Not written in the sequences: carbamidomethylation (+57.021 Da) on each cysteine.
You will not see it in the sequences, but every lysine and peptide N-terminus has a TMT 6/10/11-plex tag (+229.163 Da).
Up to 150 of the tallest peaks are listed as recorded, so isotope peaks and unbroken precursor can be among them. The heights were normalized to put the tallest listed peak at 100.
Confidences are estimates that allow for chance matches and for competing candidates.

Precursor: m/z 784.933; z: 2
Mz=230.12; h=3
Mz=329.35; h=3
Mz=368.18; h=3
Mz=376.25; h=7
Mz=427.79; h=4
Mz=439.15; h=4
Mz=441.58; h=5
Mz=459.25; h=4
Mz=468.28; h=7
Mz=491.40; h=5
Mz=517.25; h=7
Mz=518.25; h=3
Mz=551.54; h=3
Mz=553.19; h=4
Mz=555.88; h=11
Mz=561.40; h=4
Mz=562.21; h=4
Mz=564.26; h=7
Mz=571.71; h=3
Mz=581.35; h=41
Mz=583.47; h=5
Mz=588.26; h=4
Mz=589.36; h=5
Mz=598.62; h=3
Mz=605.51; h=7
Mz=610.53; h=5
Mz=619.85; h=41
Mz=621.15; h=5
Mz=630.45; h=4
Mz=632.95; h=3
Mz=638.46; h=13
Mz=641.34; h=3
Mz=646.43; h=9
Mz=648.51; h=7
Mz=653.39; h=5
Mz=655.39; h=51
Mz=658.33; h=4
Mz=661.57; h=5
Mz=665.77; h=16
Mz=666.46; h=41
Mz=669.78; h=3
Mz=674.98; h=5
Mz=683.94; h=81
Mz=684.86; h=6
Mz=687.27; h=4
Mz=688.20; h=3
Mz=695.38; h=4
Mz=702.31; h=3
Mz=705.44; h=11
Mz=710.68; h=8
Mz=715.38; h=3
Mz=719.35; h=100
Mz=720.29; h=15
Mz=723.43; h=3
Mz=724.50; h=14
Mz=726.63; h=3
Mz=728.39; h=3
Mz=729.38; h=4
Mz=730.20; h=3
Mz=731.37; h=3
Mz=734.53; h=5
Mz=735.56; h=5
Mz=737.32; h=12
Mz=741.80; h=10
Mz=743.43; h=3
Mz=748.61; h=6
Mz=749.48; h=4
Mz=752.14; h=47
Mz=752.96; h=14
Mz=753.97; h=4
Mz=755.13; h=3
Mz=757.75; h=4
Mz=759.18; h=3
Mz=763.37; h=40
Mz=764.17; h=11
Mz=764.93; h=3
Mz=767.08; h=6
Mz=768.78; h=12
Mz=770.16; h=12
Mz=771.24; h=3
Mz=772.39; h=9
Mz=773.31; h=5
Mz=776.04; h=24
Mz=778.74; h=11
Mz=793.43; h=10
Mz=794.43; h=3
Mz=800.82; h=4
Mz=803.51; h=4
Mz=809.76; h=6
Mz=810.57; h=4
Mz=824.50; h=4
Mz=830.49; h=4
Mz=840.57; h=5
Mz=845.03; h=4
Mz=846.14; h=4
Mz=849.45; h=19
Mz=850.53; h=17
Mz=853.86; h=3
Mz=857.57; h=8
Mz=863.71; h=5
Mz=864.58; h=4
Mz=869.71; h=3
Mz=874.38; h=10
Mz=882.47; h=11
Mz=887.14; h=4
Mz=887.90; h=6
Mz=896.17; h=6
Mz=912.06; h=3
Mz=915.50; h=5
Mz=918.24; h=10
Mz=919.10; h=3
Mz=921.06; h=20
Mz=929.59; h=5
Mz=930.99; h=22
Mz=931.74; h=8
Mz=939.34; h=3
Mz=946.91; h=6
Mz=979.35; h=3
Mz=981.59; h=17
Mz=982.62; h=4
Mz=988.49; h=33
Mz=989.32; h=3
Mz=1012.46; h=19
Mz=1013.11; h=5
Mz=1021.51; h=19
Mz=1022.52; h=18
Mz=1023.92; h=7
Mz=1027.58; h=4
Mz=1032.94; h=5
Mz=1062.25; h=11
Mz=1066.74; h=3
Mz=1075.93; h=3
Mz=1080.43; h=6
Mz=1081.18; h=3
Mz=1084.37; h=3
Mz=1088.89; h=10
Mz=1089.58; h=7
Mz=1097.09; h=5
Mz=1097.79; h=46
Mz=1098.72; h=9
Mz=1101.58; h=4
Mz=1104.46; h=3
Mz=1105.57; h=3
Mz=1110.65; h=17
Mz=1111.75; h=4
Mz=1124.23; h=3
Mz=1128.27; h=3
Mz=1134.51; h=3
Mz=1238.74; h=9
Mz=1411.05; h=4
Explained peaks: 719.35 is b12^2, 683.94 is b11^2, 655.39 is b10^2, 619.85 is y12^2 or b9^2, 581.35 is b3, 988.49 is y10, 776.04 is prec-H2O^2, 1110.65 is b8, 981.59 is b7, 882.47 is b6, 555.88 is b8^2, 874.38 is y9-NH3, 1238.74 is y12 or b9, 468.28 is b2, 982.62 is b7+i, 1101.58 is y11, 1111.75 is b8+i, 459.25 is y5, 588.26 is y6, 687.27 is y7, 989.32 is y10+i
Likeliest peptide: THLPGFVEQAGAL, 98%
Monoisotopic mass: 1567.8561 Da; Explained intensity: 34%; From protein: Peroxiredoxin-5, mitochondrial (Prdx5, Q9R063); Location: 102-114; Cleavage: one end was not made by the enzyme

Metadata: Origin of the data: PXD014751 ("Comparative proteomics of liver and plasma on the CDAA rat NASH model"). This one is from Rattus norvegicus. Liver homogenised, or plasma depleted of six abundant proteins; SDS denaturation, TCEP/iodoacetamide, acetone precipitation, trypsin/LysC digest, TMT labelling, high-pH reversed-phase fractionation into 8 fractions; nanoLC C18 75 cm, Orbitrap Fusion Lumos SPS-MS3. Experimental condition: strain: Han Wistar (RjHan:WI); time: 12 weeks on diet; diet: CDAA and CSAA animals mixed in one TMT plex. Protease used: trypsin. The mass spectrometer used was Orbitrap Fusion Lumos, with CID as the fragmentation method. The fragment scans are low resolution (about ±0.5 m/z).